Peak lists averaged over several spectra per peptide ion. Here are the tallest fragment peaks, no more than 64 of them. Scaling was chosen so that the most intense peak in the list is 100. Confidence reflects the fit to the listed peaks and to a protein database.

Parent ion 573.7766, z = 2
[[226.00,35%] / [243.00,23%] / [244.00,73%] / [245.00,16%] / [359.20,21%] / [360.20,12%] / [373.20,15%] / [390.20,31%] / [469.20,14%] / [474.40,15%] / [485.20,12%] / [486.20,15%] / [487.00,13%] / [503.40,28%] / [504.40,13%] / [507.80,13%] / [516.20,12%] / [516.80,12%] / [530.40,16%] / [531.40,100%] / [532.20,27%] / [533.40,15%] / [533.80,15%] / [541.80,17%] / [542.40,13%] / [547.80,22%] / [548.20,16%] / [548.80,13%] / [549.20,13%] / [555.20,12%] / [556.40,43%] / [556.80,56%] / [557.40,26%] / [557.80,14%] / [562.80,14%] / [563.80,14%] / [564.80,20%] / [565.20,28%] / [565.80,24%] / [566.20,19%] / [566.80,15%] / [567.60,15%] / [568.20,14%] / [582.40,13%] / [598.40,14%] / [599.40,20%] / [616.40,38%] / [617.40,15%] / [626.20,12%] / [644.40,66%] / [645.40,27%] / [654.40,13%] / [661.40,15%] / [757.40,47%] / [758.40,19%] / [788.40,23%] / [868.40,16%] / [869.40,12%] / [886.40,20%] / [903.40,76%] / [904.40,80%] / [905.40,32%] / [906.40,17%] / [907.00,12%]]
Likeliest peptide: NQM[Oxidation]LLGDDPK
Est. probability: 99%
Bond coverage: 8 of 9
Stretches of unproven order: P9-K10
Fragment matches:
[[226.00,35%] b(2)-NH3 or y(2)-H2O / [243.00,23%] b(2) / [244.00,73%] y(2) / [245.00,16%] n/a / [359.20,21%] y(3) / [360.20,12%] n/a / [373.20,15%] b(3)-NH3 / [390.20,31%] b(3) / [469.20,14%] n/a / [474.40,15%] y(4) / [485.20,12%] b(4)-H2O / [486.20,15%] b(4)-NH3 / [487.00,13%] n/a / [503.40,28%] b(4) / [504.40,13%] b(4) isotope / [507.80,13%] n/a / [516.20,12%] n/a / [516.80,12%] y(9)++ / [530.40,16%] n/a / [531.40,100%] y(5) / [532.20,27%] n/a / [533.40,15%] n/a / [533.80,15%] n/a / [541.80,17%] n/a / [542.40,13%] n/a / [547.80,22%] n/a / [548.20,16%] n/a / [548.80,13%] n/a / [549.20,13%] n/a / [555.20,12%] n/a / [556.40,43%] n/a / [556.80,56%] n/a / [557.40,26%] n/a / [557.80,14%] n/a / [562.80,14%] n/a / [563.80,14%] n/a / [564.80,20%] precursor-H2O++ / [565.20,28%] n/a / [565.80,24%] n/a / [566.20,19%] n/a / [566.80,15%] n/a / [567.60,15%] n/a / [568.20,14%] n/a / [582.40,13%] n/a / [598.40,14%] b(5)-H2O / [599.40,20%] b(5)-NH3 / [616.40,38%] b(5) / [617.40,15%] b(5) isotope / [626.20,12%] n/a / [644.40,66%] y(6) / [645.40,27%] y(6) isotope / [654.40,13%] n/a / [661.40,15%] n/a / [757.40,47%] y(7) / [758.40,19%] y(7) isotope / [788.40,23%] b(7) / [868.40,16%] n/a / [869.40,12%] n/a / [886.40,20%] b(8)-NH3 or y(8)-H2O / [903.40,76%] b(8) / [904.40,80%] y(8) / [905.40,32%] y(8) isotope / [906.40,17%] n/a / [907.00,12%] n/a]

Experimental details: The sample was taken from Danio rerio. Fragmentation by CID. Fragment tolerance: 0.5 m/z.